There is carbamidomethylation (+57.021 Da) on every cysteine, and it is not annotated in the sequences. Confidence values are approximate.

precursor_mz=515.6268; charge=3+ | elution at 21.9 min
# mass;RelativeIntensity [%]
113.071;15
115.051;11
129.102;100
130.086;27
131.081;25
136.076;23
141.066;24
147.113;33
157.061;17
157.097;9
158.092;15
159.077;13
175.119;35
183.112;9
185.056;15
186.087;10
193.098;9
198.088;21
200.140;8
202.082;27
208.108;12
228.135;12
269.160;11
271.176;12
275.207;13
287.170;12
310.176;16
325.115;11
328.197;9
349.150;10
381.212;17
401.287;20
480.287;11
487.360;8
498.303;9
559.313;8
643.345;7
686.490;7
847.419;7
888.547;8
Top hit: GTGVLNDSDAKIVKK
Reliability: 0.99
Chemical formula: C66H117N19O23
Calculated monoisotopic mass: 1543.8570 Da
Share of listed intensity explained: 43%
Cleavages seen: 7 of 14
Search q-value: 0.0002
From protein: Large ribosomal subunit protein bL35 (rpmI, A0A1I7MU68)
Residues: 46-60
Neutral mass: 1543.859 Da
Peak annotations: 129.102 -> y1-18 | 130.086 -> y1-17 | 131.081 -> a2 | 141.066 -> b2-18 | 147.113 -> y1 | 159.077 -> b2 | 198.088 -> b3-18 | 275.207 -> y2 | 487.360 -> y4 | 559.313 -> y10^2+ | 686.490 -> y6 | 888.547 -> y8

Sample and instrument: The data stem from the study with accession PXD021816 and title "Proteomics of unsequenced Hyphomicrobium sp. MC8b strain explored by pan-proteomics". The sample under study is from Hyphomicrobium sp. MC8b. Sample details: strain: MC8b; material: cells; medium: mineral minimal medium; time: exponential phase; genome: PRJEB40967. The digestion used trypsin. For these measurements the instrument was Q Exactive HF.